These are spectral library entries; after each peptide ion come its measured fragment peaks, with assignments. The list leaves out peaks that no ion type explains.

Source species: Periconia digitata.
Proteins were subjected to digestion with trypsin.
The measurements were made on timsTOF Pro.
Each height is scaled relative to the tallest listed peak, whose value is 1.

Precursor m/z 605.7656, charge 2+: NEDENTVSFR
• 359.119;0.05 = b(3)+
• 409.214;0.30 = y(3)+
• 488.152;0.05 = b(4)+
• 508.282;0.14 = y(4)+
• 548.738;0.05 = y(9)++
• 609.329;0.20 = y(5)+
• 685.236;0.07 = b(6)-H2O+
• 703.243;0.09 = b(6)+
• 705.352;0.06 = y(6)-H2O+
• 723.369;0.41 = y(6)+
• 784.291;0.04 = b(7)-H2O+
• 802.307;0.05 = b(7)+
• 852.414;0.39 = y(7)+
• 949.434;0.13 = y(8)-H2O+
• 967.441;1.00 = y(8)+
• 1096.483;0.04 = y(9)+
P(correct): 99%

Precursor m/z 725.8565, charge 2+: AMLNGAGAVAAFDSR
• 316.165;0.06 = b(3)+
• 430.210;0.04 = b(4)+
• 487.225;0.07 = b(5)+
• 524.244;0.10 = y(4)+
• 541.248;0.12 = b(6)-NH3+
• 559.270;0.06 = y(12)-H2O++
• 595.280;0.36 = y(5)+
• 598.258;0.10 = b(7)-NH3+
• 616.307;0.08 = y(13)-NH3++
• 666.315;0.68 = y(6)+
• 669.297;0.14 = b(8)-NH3+
• 686.325;0.13 = b(8)+
• 765.383;0.61 = y(7)+
• 768.364;0.09 = b(9)-NH3+
• 785.389;0.11 = b(9)+
• 836.425;0.25 = y(8)+
• 893.443;1.00 = y(9)+
• 910.443;0.04 = b(11)-NH3+
• 964.473;0.36 = y(10)+
• 1021.499;0.64 = y(11)+
• 1118.528;0.07 = y(12)-NH3+
• 1135.545;0.36 = y(12)+
• 1189.560;0.04 = b(13)+
• 1248.624;0.63 = y(13)+
P(correct): 99%

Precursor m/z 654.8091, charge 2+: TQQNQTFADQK
• 275.167;0.06 = y(2)+
• 358.171;0.05 = b(3)+
• 461.228;0.12 = y(4)+
• 540.254;0.12 = y(9)++
• 583.244;0.05 = b(5)-NH3+
• 600.266;0.07 = b(5)+
• 645.798;0.25 = precursor-H2O++
• 701.315;0.08 = b(6)+
• 709.343;0.18 = y(6)+
• 837.396;0.07 = y(7)+
• 934.443;0.12 = y(8)-NH3+
• 951.452;0.27 = y(8)+
• 1034.456;0.05 = b(9)+
• 1062.473;0.11 = y(9)-NH3+
• 1079.502;0.68 = y(9)+
• 1308.607;1.00 = precursor+
P(correct): 99%

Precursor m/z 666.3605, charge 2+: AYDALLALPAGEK
• 350.131;0.19 = b(3)+
• 421.167;0.14 = b(4)+
• 501.261;0.16 = y(5)+
• 534.257;0.09 = b(5)+
• 596.342;0.06 = y(6)-H2O+
• 614.350;0.25 = y(6)+
• 619.344;0.06 = a(6)+
• 647.334;0.12 = b(6)+
• 685.383;0.73 = y(7)+
• 718.390;0.11 = b(7)+
• 798.467;1.00 = y(8)+
• 911.548;0.25 = y(9)+
• 982.594;0.17 = y(10)+
• 1097.625;0.16 = y(11)+
P(correct): 99%

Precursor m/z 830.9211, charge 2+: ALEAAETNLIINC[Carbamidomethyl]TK
• 314.165;0.04 = b(3)+
• 385.207;0.07 = b(4)+
• 408.189;0.05 = y(3)+
• 428.250;0.07 = a(5)+
• 456.242;0.14 = b(5)+
• 522.228;0.24 = y(4)+
• 585.292;0.13 = b(6)+
• 635.314;0.16 = y(5)+
• 748.397;0.26 = y(6)+
• 861.484;0.13 = y(7)+
• 895.445;0.04 = b(9)-H2O+
• 913.454;0.11 = b(9)+
• 975.524;0.17 = y(8)+
• 1026.547;0.18 = b(10)+
• 1076.565;0.38 = y(9)+
• 1139.634;0.06 = b(11)+
• 1187.597;0.05 = y(10)-H2O+
• 1205.615;0.21 = y(10)+
• 1276.651;0.08 = y(11)+
• 1277.654;0.09 = y(11)+ M+1
• 1347.690;0.06 = y(12)+
• 1476.717;0.12 = y(13)+
• 1660.847;1.00 = precursor+
P(correct): 99%

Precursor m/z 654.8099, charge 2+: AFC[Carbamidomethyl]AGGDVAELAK
• 219.109;0.04 = b(2)+
• 379.142;0.05 = b(3)+
• 460.272;0.03 = y(4)+
• 531.309;0.09 = y(5)+
• 745.401;0.03 = y(7)+
• 802.427;0.23 = y(8)+
• 859.446;0.94 = y(9)+
• 930.484;0.94 = y(10)+
• 1090.507;1.00 = y(11)+
• 1237.580;0.10 = y(12)+
P(correct): 99%